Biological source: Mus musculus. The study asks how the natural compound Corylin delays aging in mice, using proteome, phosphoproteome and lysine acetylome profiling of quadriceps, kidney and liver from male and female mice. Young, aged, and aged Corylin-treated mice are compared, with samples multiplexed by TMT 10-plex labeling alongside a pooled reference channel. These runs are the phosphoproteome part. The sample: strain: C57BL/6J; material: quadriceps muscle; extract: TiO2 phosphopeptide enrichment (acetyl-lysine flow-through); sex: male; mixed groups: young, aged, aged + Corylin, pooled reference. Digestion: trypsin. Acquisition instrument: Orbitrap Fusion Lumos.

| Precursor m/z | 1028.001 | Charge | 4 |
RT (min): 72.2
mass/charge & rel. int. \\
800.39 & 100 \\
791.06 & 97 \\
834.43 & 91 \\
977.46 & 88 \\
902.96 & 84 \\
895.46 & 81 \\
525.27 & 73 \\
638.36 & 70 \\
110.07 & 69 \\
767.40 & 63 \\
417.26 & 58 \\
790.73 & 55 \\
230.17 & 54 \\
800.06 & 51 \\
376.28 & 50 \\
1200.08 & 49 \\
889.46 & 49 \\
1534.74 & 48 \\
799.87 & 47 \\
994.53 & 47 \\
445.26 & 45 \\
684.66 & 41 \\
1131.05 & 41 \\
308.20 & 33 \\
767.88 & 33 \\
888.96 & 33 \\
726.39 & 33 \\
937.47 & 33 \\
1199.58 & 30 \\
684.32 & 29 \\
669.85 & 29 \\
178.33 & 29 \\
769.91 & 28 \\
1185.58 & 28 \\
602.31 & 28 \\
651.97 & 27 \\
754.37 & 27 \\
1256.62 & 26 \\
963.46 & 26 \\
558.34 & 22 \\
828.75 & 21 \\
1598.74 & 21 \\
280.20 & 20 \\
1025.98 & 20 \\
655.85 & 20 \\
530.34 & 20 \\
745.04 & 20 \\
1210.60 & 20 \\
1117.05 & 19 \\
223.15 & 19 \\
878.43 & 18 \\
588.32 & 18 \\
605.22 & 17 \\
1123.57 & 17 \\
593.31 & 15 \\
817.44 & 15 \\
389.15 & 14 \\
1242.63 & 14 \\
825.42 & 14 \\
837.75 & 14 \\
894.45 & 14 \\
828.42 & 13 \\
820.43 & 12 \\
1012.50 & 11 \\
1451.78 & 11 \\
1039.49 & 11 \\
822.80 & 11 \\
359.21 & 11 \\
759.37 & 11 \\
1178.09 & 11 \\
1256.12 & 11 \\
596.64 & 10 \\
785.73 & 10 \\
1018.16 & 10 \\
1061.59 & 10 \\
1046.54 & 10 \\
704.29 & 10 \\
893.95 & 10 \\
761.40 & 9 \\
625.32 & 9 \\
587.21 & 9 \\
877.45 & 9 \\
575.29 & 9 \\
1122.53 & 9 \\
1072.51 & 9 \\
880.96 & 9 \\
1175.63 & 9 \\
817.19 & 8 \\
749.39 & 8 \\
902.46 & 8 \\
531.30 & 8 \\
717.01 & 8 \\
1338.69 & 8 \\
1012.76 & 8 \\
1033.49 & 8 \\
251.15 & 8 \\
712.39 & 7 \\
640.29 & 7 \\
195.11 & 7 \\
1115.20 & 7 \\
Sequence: [+229.1629]-ESEK[+229.1629]ENYLSEHC[+45.9877]PPLHIPGSM[+15.9949]SEVQELC[+45.9877]K[+229.1629] (prob. 99%)
Modifications: a TMT 6/10/11-plex tag on the N-terminus, a TMT 6/10/11-plex tag on K4, methylthio (MMTS) blocking on C12, oxidation on M21, methylthio (MMTS) blocking on C28 and a TMT 6/10/11-plex tag on K29; Molecular formula: C167[13C]12H285N40[15N]3O56S5; Theoretical neutral mass: 4107.9693 Da; Share of listed intensity explained: 70%; Cleavages seen: 22 of 28; Source protein: Troponin I, fast skeletal muscle (Tnni2, P13412); Protein positions: 38-66; Organism: Mus musculus; Measured neutral mass: 4107.975 Da; Stretches of unproven order: S2-E3, K4-E5, P14-L15, P18-M21
What each peak is:
y1 +K[+229.1629]	376.28
y2 +C[+45.9877]	525.27
y3 +L	638.36
y4 +E	767.40
y5 +Q	895.46
y6 +V	994.53
y7 +E	1123.57
y8 +S	1210.60
y12	1598.74
y12^2	799.87
b1 +[+229.1629]-E	359.21
b3 +SE	575.29
b5 +K[+229.1629]E	1061.59
b5^2	531.30
b6 +N	1175.63
b6^2	588.32
b7 +Y	1338.69
b7^2	669.85
b8 +L	1451.78
b8^2	726.39
b9^2 +S	769.91
b10^2 +E	834.43
b11^2 +H	902.96
b11^3	602.31
b12^2 +C[+45.9877]	977.46
b12^3	651.97
b13^2 +P	1025.98
b13^3	684.32
b15^2 +PL	1131.05
b15^3	754.37
b16^2 +H	1199.58
b16^3	800.06
b17^2 +I	1256.12
b17^3	837.75
y4-H2O	749.39
y5-H2O	877.45
y5-NH3	878.43
y12-CH4SO	1534.74
y12-CH4SO^2	767.88
b10-H2O^2	825.42
b11-H2O^2	893.95
b11-NH3^2	894.45
internal PP	195.11
internal LH-CO	223.15
internal LH	251.15
internal PPL	308.20
internal PGSM[+15.9949]	389.15
internal PPLH	445.26
internal PPLHI	558.34
internal PGSM[+15.9949]SE	605.22
Imm-H	110.07
intact tag	230.17
b13^3 iso1	684.66
b16^3 iso1	800.39
b16^2 iso1	1200.08
b17^2 iso1	1256.62